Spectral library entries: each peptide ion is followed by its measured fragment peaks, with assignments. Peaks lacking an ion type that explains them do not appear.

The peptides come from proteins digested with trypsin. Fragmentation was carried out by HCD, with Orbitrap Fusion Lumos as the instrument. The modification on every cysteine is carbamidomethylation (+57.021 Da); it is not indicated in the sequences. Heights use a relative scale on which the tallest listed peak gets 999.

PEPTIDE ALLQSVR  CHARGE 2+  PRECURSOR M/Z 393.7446
<peaks>
86.096 <504> (imm. L/I),
157.133 <759> (a2),
158.092 <62> (y1-NH3),
175.119 <269> (y1),
185.128 <195> (b2),
242.150 <67> (LQ internal),
361.219 <317> (y3),
472.251 <95> (y4-NH3),
489.277 <595> (y4),
602.361 <999> (y5)
</peaks>
Assignment confidence: 95%